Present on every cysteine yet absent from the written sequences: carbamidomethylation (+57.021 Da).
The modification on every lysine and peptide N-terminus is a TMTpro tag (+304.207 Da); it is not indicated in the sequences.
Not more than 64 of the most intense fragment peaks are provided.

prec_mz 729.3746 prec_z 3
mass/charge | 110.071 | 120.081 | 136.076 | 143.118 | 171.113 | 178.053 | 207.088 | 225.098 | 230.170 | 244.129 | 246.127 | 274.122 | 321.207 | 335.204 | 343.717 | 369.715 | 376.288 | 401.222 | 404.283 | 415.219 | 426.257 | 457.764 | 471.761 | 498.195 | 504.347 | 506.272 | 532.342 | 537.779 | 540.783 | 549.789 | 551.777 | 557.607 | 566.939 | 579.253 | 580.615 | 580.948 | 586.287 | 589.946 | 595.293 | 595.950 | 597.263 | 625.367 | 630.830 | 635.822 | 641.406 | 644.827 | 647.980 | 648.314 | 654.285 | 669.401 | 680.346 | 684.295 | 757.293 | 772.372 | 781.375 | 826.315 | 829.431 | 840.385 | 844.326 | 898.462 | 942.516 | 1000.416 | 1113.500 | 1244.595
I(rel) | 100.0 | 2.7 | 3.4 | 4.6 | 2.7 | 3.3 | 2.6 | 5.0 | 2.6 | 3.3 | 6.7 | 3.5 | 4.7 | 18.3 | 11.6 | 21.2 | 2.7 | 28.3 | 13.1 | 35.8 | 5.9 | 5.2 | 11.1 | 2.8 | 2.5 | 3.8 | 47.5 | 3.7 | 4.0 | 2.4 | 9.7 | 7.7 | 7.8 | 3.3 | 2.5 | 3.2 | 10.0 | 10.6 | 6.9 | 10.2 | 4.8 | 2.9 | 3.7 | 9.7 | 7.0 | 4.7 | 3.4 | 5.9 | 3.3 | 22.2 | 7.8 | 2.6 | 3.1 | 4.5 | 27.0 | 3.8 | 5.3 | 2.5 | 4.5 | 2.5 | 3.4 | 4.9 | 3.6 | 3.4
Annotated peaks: 110.071 -> Imm-H; 143.118 -> VA-CO internal; 171.113 -> VA internal; 207.088 -> HS-H2O internal; 225.098 -> HS internal; 244.129 -> SVG internal; 246.127 -> CI-CO internal; 274.122 -> CI internal; 335.204 -> b3 2+; 376.288 -> a1; 404.283 -> b1; 415.219 -> b4 2+; 471.761 -> b5 2+; 504.347 -> a2; 532.342 -> b2; 551.777 -> b6 2+; 586.287 -> b7-H2O 2+; 595.293 -> b7 2+; 625.367 -> y6; 635.822 -> b8-H2O 2+; 641.406 -> a3; 644.827 -> b8 2+; 669.401 -> b3; 680.346 -> b9 2+; 772.372 -> b11-H2O 2+; 781.375 -> b11 2+; 829.431 -> b4; 898.462 -> y9; 942.516 -> b5; 1244.595 -> y12
Candidate sequences:
1. VQHCICSVASDHSVGLL (0.99)
Precursor error: +3.4 ppm | Matched intensity: 66% | Source protein: WD repeat-containing protein 7 (Wdr7, Q920I9) | Precursor neutral mass: 2185.102 Da | Termini: one end was not made by the enzyme

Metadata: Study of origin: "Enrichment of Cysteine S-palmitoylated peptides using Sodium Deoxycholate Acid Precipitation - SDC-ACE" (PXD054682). The study covers Acyrthosiphon pisum and Mus musculus. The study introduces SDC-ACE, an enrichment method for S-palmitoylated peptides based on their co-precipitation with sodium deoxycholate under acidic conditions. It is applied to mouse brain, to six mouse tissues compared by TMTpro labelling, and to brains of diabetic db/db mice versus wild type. Sample conditions: material: tissue membrane protein fraction (pooled TMT mix of six tissues); tmt channels: kidney, heart, brain, liver, brown adipose tissue, white adipose tissue (2 replicates each), tissue mixture; extract: SDC-ACE enriched de-palmitoylated peptides; method: TMTpro labelling, high pH RP fractionation, Orbitrap Exploris 480, HCD; fraction: high pH fraction 04. Protease: trypsin. Method used for fragmentation: HCD.